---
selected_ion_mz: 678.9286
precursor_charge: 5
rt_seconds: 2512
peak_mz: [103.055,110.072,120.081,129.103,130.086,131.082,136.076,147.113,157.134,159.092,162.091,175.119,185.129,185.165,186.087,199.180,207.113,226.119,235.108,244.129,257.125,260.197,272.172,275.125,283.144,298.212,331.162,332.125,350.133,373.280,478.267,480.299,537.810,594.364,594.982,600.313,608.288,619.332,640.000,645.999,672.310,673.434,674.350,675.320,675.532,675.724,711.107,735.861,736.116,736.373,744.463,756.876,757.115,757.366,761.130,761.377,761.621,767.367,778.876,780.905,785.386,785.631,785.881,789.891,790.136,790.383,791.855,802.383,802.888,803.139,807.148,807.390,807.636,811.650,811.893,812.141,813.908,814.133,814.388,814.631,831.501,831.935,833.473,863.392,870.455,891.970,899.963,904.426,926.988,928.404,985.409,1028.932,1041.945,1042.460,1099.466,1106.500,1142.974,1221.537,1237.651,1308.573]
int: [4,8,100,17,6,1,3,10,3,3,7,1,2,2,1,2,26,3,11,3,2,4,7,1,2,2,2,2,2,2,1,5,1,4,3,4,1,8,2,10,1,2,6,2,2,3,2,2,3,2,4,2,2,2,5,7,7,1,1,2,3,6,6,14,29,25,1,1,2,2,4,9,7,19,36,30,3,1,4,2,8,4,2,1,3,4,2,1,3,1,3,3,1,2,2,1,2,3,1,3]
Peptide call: FSDTTQDREIFDHHTEEDIDKSANSVLIK
Match confidence: almost certain
Calculated mass: 3389.6012 Da; Precursor mass error: +1.6 ppm; Explained intensity: 39%; Source protein: Outer kinetochore KNL1 complex subunit KNL1 (KNL1, Q8NG31); Taxon: Homo sapiens; Order taken from the database: F1-S2, T4-D12, H14-T15, E16-I19, N24-V26
Fragment matches: 110.072 immonium H, 120.081 immonium F, 129.103 y1-H2O, 130.086 y1-NH3, 147.113 y1, 207.113 a2, 235.108 b2, 260.197 y2, 331.162 int. TTQ, 332.125 b3-H2O, 350.133 b3, 373.280 y3, 480.299 y9 2+, 537.810 y10 2+, 600.313 y16 3+, 645.999 y17 3+, 673.434 y6, 675.320 precursor-H2O 5+, 675.532 precursor-NH3 5+, 744.463 y7, 780.905 y14 2+, 831.501 y8, 899.963 y16 2+

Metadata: The origin of the sample is Homo sapiens. The sample: strain: HEK293T; medium: DMEM with 10% fetal calf serum and 2 mM glutamine; method: Q Exactive, HCD, label-free. Cleaved with trypsin. Precursor fragmentation: HCD.